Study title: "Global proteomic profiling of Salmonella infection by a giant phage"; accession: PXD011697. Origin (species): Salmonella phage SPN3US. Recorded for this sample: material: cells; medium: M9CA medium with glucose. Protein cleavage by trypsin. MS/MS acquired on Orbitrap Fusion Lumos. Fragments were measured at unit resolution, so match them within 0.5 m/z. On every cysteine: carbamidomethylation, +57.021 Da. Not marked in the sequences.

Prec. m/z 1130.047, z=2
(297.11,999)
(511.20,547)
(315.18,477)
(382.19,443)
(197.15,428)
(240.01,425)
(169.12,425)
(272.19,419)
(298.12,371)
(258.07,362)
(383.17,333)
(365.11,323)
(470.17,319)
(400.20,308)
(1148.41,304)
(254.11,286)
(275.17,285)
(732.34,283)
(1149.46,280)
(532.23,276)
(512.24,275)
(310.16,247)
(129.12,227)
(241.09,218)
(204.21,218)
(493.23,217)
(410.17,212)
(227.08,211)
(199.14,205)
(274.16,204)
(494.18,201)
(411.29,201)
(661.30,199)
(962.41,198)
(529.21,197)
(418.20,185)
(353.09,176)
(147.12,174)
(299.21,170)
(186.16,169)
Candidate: EQGLTPVLCIGETEAENE[Methyl]AGK (high)
Elemental formula: C94H155N25O37S
Intensity explained: 53%
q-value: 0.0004
Measured neutral mass: 2258.079 Da
Residues whose order the peaks leave open: E1-Q2, L4-T5, P6-I10, G11-E12, T13-E14
Assigned peaks: 129.12 (y1-H2O); 147.12 (y1); 186.16 (y2-H2O); 204.21 (y2); 240.01 (b2-H2O); 258.07 (b2); 275.17 (y3); 297.11 (b3-H2O); 315.18 (b3); 400.20 (a4 or y4-H2O); 410.17 (b4-H2O); 418.20 (y4); 511.20 (b5-H2O); 529.21 (b5); 532.23 (y5); 661.30 (y6); 732.34 (y7); 962.41 (y9); 1148.41 (y11); 1149.46 (y11 isotope)